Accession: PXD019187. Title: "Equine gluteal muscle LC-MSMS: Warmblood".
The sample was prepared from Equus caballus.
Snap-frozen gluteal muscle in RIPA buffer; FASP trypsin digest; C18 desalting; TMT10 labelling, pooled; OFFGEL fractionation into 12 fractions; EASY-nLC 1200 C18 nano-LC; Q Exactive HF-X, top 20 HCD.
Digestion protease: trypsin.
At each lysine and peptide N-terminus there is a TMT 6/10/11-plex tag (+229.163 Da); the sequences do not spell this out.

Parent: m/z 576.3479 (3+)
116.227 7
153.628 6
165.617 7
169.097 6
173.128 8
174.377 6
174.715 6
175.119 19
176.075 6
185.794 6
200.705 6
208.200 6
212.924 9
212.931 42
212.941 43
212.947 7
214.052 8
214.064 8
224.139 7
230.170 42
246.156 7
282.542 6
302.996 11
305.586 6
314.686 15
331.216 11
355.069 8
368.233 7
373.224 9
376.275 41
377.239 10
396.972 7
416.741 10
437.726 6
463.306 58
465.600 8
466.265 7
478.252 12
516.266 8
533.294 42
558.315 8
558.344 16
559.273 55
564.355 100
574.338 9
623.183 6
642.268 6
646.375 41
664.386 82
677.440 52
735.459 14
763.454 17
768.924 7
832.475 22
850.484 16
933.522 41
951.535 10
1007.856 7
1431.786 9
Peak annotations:
m/z 376.275: y1 +K
m/z 463.306: y2 +S
m/z 564.355: y3 +T
m/z 677.440: y4 +L
m/z 377.239: b1 +F
m/z 664.386: b4 +LSS
m/z 763.454: b5 +V
m/z 850.484: b6 +S
m/z 951.535: b7 +T
m/z 646.375: b4-H2O
m/z 832.475: b6-H2O
m/z 933.522: b7-H2O
m/z 735.459: a5
m/z 230.170: whole tag
Potential peptides:
1. FLSSVSTVLTSK [99%]
Elemental formula: C73[13C]8H137N15[15N]2O23; Calculated mass: 1726.0282 Da; Matched intensity: 51%; Bond coverage: 9 of 11; Measured neutral mass: 1726.022 Da